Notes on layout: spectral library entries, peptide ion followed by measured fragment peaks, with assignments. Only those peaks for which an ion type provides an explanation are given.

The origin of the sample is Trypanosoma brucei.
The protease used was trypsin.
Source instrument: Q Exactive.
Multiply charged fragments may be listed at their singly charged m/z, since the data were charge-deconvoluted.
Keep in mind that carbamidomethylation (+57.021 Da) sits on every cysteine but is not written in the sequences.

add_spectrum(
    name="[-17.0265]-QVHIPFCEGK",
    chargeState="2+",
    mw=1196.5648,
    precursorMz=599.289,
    data=[(101.072, 104, "immonium Q"), (102.055, 80, "immonium E"), (110.072, 694, "immonium H"), (120.081, 374, "immonium F"), (129.103, 313, "y1-H2O"), (130.087, 80, "y1-NH3"), (147.113, 122, "y1"), (204.135, 84, "y2"), (320.172, 120, "a3"), (348.167, 999, "b3"), (405.159, 74, "int(PFC)"), (433.257, 239, "a4"), (461.252, 143, "b4"), (493.208, 117, "y4"), (534.203, 73, "int(PFCE)"), (622.262, 115, "y5-H2O"), (737.330, 800, "y6"), (850.413, 95, "y7")]
)
Posterior probability: 99%

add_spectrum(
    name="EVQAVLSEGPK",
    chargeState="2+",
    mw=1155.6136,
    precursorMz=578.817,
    data=[(101.071, 209, "immonium Q"), (129.102, 999, "y1-H2O"), (130.086, 110, "y1-NH3"), (147.113, 162, "y1"), (201.123, 281, "a2"), (229.118, 113, "b2"), (244.166, 100, "y2"), (301.188, 104, "y3"), (339.166, 130, "b3-H2O"), (517.262, 104, "y5"), (630.346, 185, "y6"), (729.415, 143, "y7"), (800.452, 159, "y8"), (910.502, 98, "y9-H2O")]
)
Posterior probability: 90%